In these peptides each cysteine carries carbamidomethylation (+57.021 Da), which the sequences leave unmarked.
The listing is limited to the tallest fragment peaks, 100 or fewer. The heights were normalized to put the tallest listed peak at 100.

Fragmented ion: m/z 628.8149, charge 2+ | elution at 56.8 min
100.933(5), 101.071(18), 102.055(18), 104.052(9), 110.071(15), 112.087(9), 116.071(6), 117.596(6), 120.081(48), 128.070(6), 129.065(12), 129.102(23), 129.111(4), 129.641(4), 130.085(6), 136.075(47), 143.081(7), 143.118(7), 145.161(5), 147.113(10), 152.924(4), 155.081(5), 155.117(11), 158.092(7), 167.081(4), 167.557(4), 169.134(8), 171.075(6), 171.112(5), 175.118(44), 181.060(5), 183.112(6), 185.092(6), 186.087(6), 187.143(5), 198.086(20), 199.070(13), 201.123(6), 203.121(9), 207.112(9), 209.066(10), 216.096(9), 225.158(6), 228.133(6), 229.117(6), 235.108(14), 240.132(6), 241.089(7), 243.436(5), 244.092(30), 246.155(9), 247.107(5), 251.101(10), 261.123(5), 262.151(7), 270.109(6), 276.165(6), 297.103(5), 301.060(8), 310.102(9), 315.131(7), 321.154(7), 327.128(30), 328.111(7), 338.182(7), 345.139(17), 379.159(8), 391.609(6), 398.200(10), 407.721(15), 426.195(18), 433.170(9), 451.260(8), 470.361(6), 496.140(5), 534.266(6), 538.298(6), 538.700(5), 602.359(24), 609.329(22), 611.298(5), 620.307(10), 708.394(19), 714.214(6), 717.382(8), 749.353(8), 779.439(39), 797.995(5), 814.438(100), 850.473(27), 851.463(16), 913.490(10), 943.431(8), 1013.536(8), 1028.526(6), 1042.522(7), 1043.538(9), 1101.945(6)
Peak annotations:
* 175.118 = y1 +R
* 338.182 = y2 +Y
* 451.260 = y3 +L
* 538.298 = y4 +S
* 609.329 = y5 +A
* 708.394 = y6 +V
* 779.439 = y7 +A
* 850.473 = y8 +A
* 1013.536 = y9 +Y
* 129.065 = b2 +AG
* 244.092 = b3 +D
* 158.092 = y1-NH3
* 321.154 = y2-NH3
* 101.071 = a2
* 216.096 = a3
* 620.307 = parent-NH3++
* 112.087 = R-NH3 immonium
* 136.075 = Y immonium
Interpretation: AGDYAAVASLYR
Match probability: 99%
PTMs: none | Elemental formula: C56H85N15O18 | Theoretical neutral mass: 1255.6197 Da | Error: -3.5 ppm | Share of listed intensity explained: 29% | Bond coverage: 10 of 11 | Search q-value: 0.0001 | Source protein: HEAT repeat domain-containing protein (NITMOv2_1181, A0A0K2GAI1) | Location: 42-53 | Residues whose order the peaks leave open: A1-G2

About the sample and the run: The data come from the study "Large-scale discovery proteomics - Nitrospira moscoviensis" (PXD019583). Sample origin: Nitrospira moscoviensis. The sample: run type: fraction series; strain: M-1; genome: NZ_CP011801.1; material: cells; medium: NOB mineral salts medium with nitrite; setting: membrane bioreactor, steady state; extract: soluble protein fraction, high pH reversed-phase fractionated; fraction: high pH fraction 4. Enzyme used for proteolysis: trypsin. Note that the instrument was Q Exactive.